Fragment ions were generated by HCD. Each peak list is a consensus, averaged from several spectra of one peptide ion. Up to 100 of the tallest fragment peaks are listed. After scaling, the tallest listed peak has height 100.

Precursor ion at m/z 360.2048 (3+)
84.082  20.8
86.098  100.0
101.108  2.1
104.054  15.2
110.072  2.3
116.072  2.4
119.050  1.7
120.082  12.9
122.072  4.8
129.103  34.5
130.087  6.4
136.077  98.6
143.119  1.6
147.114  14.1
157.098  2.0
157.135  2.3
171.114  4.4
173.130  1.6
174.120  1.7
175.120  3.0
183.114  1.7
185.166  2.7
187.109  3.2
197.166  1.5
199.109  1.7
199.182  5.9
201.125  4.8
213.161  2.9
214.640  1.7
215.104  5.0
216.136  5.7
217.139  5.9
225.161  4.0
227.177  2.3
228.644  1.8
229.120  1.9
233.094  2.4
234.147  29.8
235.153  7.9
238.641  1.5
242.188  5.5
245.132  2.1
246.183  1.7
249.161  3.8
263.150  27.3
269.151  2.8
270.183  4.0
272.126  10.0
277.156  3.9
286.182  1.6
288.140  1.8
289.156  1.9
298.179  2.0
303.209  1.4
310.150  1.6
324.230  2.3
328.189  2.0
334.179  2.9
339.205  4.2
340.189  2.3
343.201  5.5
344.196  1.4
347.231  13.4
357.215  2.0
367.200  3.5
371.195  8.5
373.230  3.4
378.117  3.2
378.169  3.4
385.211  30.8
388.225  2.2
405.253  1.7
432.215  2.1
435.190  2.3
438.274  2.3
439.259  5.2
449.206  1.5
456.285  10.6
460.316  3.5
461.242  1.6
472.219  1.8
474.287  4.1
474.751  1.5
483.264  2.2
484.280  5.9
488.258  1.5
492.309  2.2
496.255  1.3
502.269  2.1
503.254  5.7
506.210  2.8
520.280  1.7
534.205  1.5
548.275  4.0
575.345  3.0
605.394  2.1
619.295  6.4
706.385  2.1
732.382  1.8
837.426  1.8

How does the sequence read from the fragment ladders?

The precursor has m/z 360.2048 and charge 3+, which gives a neutral mass of 1077.593 Da.

y series, read from the C-terminus, beginning at water plus a proton (19.018):
y1 147.114: +128.096 = K
y2 234.147: +87.033 = S
y3 347.231: +113.084 = L/I
y4 460.316: +113.085 = L/I
y5 575.345: +115.029 = D
y6 706.385: +131.040 = M
y7 837.426: +131.041 = M
Final y -> MH+: 241.17 = a mass that would fit K + L/I

The b-ion series, read from the N-terminus, with a start of 1.007 (one proton):
b2 242.188: +241.181 = a mass that would fit K + L/I
b3 373.230: +131.042 = M
b5 619.295: +246.065 = a mass that would fit D + M
b6 732.382: +113.087 = L/I
Mass difference, last b ion to MH+ minus H2O: 328.21 = a gap of unknown composition

What the steps support is <gap 241.181>MMDLLSK; they leave the rest open. Each L may be isoleucine.

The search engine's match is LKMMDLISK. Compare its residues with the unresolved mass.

The gap of 241.181 is LK, calculated 241.179.
The whole peptide comes to 1077.593 Da, against 1077.593 measured.

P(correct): 0.99
Peak identities:
  86.10 immonium L/I
  129.10 y1-H2O
  234.15 y2
  84.08 immonium K-NH3
  104.05 immonium M
  147.11 y1
  347.23 y3
  235.15 y2+i
  619.30 b5
  130.09 y1-NH3
  216.14 y2-H2O
  242.19 b2
  225.16 b2-NH3
  460.32 y4
  373.23 b3
  378.12 internal-MMD
  575.35 y5
  506.21 internal-KMMD
  483.26 y8(2+)
  706.39 y6
  101.11 immonium K
  732.38 b6
  837.43 y7
  174.12 y3(2+)
  310.15 b5(2+)
  474.75 y8-NH3(2+)